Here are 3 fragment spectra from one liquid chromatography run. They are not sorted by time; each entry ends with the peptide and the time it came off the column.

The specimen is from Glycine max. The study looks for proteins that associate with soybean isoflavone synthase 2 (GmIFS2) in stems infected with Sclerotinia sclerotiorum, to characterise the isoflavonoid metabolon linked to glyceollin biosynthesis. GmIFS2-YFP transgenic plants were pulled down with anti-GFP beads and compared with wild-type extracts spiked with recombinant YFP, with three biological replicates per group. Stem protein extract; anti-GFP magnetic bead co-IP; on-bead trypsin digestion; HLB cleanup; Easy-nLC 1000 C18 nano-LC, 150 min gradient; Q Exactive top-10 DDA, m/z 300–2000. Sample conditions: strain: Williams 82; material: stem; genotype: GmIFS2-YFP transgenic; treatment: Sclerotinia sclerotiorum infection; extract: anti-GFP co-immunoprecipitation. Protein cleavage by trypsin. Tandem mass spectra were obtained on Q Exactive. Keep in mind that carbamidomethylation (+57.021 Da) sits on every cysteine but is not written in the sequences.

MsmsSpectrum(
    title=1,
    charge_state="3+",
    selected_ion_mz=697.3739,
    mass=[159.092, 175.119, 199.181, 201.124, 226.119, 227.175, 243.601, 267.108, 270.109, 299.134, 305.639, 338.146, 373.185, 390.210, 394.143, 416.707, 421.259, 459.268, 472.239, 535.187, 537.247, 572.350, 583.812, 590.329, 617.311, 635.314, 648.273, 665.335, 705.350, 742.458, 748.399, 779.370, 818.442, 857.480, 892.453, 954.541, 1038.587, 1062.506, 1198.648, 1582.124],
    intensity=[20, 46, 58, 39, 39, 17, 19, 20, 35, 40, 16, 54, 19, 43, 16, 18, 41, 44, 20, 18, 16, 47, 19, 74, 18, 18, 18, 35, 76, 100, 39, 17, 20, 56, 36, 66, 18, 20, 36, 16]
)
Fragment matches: y1 +R (175.119); y4 +ING (459.268); y5 +L (572.350); y7 +GL (742.458); y8 +D (857.480); y9 +P (954.541); y11 +PF (1198.648); b2 +LL (227.175); b6 (665.335); b7 +N (779.370); b8 +L (892.453); b11^2 +PFP (617.311); a2 (199.181); internal PDG (270.109)
Ranked matches:
* LLEN[+0.9840]GHNLPFPDGLLINGR [probable]
Eluted at 47.4 min

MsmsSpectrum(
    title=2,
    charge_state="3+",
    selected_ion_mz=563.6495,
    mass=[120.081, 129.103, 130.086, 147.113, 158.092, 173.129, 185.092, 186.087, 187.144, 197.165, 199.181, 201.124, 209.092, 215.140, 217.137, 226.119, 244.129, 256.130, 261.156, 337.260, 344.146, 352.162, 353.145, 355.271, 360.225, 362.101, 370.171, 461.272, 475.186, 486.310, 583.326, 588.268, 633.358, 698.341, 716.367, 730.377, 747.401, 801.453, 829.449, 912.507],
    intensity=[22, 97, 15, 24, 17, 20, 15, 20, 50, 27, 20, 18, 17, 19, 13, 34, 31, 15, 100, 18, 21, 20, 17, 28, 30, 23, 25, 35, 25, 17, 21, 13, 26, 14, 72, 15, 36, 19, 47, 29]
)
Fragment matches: y1 +K (147.113); y2 +N (261.156); y3 +V (360.225); y4 +T (461.272); y6 +AT (633.358); y7 +N (747.401); b3 +KLI (355.271); b4 +M (486.310); b6 +N[+0.9840]D (716.367); b7 +L (829.449); y1-H2O (129.103); y1-NH3 (130.086); y2-NH3 (244.129); y7-NH3 (730.377); b3-H2O (337.260); b5-H2O (583.326); a7 (801.453); internal NA-CO (158.092); internal TV-CO (173.129); internal NA (186.087); internal TV (201.124); internal N[+0.9840]DL (344.146); internal MN[+0.9840]D (362.101); internal IMN[+0.9840]D (475.186)
Ranked matches:
* KLIMN[+0.9840]DLLNATTVNK [probable]
Eluted at 22.4 min

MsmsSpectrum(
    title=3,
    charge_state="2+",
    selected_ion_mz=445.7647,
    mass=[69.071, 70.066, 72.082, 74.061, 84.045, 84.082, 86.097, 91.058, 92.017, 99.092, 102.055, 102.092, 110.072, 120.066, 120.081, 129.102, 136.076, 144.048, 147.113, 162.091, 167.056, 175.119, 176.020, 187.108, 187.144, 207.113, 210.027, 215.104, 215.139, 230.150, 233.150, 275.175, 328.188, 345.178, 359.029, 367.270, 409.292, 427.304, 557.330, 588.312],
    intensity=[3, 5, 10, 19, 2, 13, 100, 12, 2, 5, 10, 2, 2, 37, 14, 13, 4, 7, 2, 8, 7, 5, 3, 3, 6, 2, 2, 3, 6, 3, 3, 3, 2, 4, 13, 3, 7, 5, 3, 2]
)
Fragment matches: y1 +T (120.066); y2 +I (233.150); b2 +TK (230.150); b3 +D (345.178); b5 +VL (557.330); y1-H2O (102.055); y2-H2O (215.139); a1 (74.061); internal DV-CO (187.108); internal DV (215.104); internal DVL (328.188); imm V (72.082); imm K-NH3 (84.082); imm L/I (86.097)
Ranked matches:
* TKDVLTIT [probable]
Eluted at 12.9 min